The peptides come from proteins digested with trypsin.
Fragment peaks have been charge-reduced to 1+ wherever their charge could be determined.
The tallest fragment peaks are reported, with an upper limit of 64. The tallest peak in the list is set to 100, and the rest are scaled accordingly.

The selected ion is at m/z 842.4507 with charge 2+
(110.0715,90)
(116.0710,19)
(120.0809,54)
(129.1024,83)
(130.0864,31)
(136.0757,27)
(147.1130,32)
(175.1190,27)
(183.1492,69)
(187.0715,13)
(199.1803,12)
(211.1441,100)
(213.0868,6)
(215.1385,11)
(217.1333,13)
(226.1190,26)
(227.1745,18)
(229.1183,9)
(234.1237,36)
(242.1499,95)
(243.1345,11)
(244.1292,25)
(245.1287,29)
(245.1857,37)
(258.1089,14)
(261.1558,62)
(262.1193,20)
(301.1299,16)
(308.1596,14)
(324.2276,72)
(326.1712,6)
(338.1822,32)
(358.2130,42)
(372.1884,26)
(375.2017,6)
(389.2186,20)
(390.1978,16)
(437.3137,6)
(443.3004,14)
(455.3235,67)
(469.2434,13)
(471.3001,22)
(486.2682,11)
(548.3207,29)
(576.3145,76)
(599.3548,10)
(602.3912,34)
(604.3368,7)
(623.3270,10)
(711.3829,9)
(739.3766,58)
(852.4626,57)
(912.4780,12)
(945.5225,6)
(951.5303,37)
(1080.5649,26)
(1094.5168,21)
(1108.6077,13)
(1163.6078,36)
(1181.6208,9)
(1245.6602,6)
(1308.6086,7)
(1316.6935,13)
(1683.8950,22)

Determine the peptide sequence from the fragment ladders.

Neutral precursor mass: 1682.887 Da, from m/z 842.4507 at charge 2+.

y series, read from the C-terminus, starting from water plus a proton (19.018):
y1 147.1130: +128.0952 = K
y2 261.1558: +114.0428 = N
y3 390.1978: +129.0420 = E
y ion 945.5225: +555.3247 = residues left unassigned
From the last y ion to the intact peptide (MH+): 738.37 = residues left unassigned

b ladder from the N-terminus, baseline proton = 1.007:
b2 213.0868: +212.0795 = a gap, perhaps D + P
b3 326.1712: +113.0844 = L/I
b5 576.3145: +250.1433 = a gap, perhaps H + L/I
b6 739.3766: +163.0621 = Y
b7 852.4626: +113.0860 = L/I
b8 951.5303: +99.0677 = V
b9 1080.5649: +129.0346 = E
b10 1181.6208: +101.0559 = T

Given the precursor mass, the b ion at 1181.6208 and the y ion at 390.1978 break bonds that are 113.08 apart: L/I

Sequence with mass gaps: [212.0795]L[250.1433]YLVETLENK. Any L could be I.

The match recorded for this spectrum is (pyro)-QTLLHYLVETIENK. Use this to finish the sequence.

- (pyro)-QT: calculated 212.080, observed 212.0795
- LH: calculated 250.143, observed 250.1433
The whole peptide comes to 1682.888 Da, against 1682.887 measured.

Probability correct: 99%
Annotation:
- immonium H, 110.0715
- y_1-18, 129.1024
- y_1-17, 130.0864
- immonium Y, 136.0757
- y_1, 147.1130
- b_2, 213.0868
- y_2-17, 244.1292
- y_2, 261.1558
- b_3-18, 308.1596
- b_3, 326.1712
- y_3-18, 372.1884
- y_3, 390.1978
- a_5, 548.3207
- b_5, 576.3145
- y_10^2, 623.3270
- a_6, 711.3829
- b_6, 739.3766
- b_7, 852.4626
- y_8, 945.5225
- b_8, 951.5303
- b_9, 1080.5649
- b_10-18, 1163.6078
- b_10, 1181.6208
- prec, 1683.8950